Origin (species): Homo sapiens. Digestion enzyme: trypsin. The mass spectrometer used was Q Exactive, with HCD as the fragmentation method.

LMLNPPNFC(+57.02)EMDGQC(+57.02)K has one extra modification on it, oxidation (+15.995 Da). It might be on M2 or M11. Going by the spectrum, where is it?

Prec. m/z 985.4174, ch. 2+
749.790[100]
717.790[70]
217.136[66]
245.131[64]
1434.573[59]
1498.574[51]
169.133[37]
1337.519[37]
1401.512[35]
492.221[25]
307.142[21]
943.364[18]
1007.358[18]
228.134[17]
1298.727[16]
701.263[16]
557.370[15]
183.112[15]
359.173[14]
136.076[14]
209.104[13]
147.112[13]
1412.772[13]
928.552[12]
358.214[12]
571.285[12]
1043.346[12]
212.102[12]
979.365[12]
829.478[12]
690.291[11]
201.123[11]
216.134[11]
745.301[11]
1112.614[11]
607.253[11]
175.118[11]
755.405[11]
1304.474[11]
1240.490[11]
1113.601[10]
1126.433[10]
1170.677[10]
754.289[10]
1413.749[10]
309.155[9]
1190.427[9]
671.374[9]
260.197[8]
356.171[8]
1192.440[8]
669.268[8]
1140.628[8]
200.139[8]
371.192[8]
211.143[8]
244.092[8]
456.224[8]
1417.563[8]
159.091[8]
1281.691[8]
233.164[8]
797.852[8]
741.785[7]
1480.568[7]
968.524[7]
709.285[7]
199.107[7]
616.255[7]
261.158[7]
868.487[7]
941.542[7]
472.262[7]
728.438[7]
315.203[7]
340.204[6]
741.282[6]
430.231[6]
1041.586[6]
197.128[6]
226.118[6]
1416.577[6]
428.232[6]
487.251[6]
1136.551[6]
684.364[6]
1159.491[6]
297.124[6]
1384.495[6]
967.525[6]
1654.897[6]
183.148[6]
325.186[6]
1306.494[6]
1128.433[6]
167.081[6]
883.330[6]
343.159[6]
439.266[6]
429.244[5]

The modification sits at M11, so the peptide is LMLNPPNFC(+57.02)EM(+15.99)DGQC(+57.02)K. The evidence from b2+ at 245.131, y12++ at 749.790 and y12+ at 1498.574 fits M11 and not M2.

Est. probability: 0.99
Marked peaks: [(147.11, "y1+"), (217.14, "a2+"), (245.13, "b2+"), (307.14, "y2+"), (309.16, "internal NPP"), (325.19, "internal LNP"), (340.20, "b3-H2O+"), (358.21, "b3+"), (359.17, "internal MLN"), (456.22, "internal MLNP"), (472.26, "b4+"), (492.22, "y4+"), (607.25, "y5+"), (616.26, "internal PPNFC(+57.02)"), (669.27, "y11-CH4SO++"), (701.26, "y11++"), (717.79, "y12-CH4SO++"), (741.28, "y12-NH3++"), (741.79, "y12-NH3++ iso1"), (745.30, "internal PPNFC(+57.02)E"), (749.79, "y12++"), (754.29, "y6+"), (883.33, "y7+"), (1043.35, "y8+"), (1126.43, "y9-CH4SO+"), (1190.43, "y9+"), (1304.47, "y10+"), (1337.52, "y11-CH4SO+"), (1384.50, "y11-NH3+"), (1401.51, "y11+"), (1434.57, "y12-CH4SO+"), (1480.57, "y12-H2O+"), (1498.57, "y12+")]